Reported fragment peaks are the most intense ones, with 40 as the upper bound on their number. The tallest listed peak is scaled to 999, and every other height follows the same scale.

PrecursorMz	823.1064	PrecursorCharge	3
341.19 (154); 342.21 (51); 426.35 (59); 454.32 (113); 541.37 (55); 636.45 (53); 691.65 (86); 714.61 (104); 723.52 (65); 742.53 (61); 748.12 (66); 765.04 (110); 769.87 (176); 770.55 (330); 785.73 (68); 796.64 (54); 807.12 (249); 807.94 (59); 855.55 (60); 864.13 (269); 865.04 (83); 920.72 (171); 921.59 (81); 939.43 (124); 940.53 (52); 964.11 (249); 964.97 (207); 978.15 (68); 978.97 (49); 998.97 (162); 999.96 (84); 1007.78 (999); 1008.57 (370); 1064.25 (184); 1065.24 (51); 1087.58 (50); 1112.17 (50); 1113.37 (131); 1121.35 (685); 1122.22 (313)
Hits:
1. IINISSINGQRGQFGQTNYSAAK (prob. 99%)
Calculated monoisotopic mass: 2466.2615 Da
Error: +14.5 ppm
Backbone bonds with an ion: 11 of 22
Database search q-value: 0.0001
Measured neutral mass: 2466.297 Da
Residues whose order the peaks leave open: G9-Q10, R11-Q13, G15-K23
Ion assignments: y9 (939.43), y13++ (714.61), y15++ +GQ (807.12), y16++ +N (864.13), y17++ +I (920.72), y18++ +S (964.11), y19++ +S (1007.78), y20++ +I (1064.25), y21++ +N (1121.35), y22+++ +I (785.73), b3 +IIN (341.19), b4 +I (454.32), b5 +S (541.37), b8 +SIN (855.55), b13++ (691.65), b14++ +F (765.04), y21-H2O++ (1112.17), b7-H2O (723.52), a4 (426.35), y14-NH3++ or y14-H2O++ (769.87), y19-NH3++ or y19-H2O++ (998.97), y9 isotope (940.53)

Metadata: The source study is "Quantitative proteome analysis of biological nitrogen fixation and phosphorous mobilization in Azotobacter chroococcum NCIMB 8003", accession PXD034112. Cells washed in phosphate buffer, sonicated, proteins precipitated with 2D Clean-Up kit, resuspended in urea buffer; label-free LC-MS/MS on Orbitrap Fusion. Conditions of this sample: organism: Azotobacter chroococcum; strain: NCIMB 8003; material: cells. The digesting enzyme was trypsin. MS instrument: Orbitrap Fusion | fragmentation: CID. MS2 resolution: low (0.5 m/z tolerance).